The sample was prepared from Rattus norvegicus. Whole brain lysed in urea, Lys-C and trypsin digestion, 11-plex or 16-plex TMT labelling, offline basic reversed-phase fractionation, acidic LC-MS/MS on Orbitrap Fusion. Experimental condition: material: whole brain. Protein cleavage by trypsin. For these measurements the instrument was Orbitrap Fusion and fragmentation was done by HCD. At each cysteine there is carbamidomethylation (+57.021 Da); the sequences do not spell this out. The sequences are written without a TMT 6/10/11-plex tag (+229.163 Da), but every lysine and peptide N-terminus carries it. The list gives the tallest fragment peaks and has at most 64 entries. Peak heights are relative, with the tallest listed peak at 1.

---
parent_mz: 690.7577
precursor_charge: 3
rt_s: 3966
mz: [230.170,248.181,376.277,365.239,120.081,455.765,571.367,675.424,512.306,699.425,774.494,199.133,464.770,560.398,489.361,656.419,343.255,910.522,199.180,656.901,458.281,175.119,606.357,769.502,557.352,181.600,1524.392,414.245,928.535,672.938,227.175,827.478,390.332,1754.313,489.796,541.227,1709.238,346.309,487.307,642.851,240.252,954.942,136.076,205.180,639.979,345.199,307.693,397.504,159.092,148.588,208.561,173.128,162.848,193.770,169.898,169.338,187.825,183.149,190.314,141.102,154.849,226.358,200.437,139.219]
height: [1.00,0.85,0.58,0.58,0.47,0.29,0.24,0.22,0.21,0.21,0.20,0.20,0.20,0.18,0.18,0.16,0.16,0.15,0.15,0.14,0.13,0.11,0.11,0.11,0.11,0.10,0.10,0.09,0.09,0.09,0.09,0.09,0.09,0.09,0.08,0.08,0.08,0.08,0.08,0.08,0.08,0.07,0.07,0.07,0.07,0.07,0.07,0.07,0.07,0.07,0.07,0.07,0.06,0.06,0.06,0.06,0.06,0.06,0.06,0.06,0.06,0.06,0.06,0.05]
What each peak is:
| m/z | ion |
|---|---|
| 376.277 | y1 +K |
| 489.361 | y2 +I |
| 560.398 | y3 +A |
| 675.424 | y4 +D |
| 774.494 | y5 +V |
| 458.281 | b2 +EV |
| 571.367 | b3 +I |
| 699.425 | b4 +Q |
| 827.478 | b5 +Q |
| 928.535 | b6 +T |
| 910.522 | b6-H2O |
| 230.170 | tag ion |
Likeliest peptide: EVIQQTLAAIVDAIK
Assignment confidence: high
Calculated mass: 2069.2502 Da
Bonds covered: 10 of 14
Source protein: Ankyrin repeat domain-containing protein 11 (Ankrd11, A0A8I6AA00)
Order not fixed by the main ion series: E1-V2, L7-I10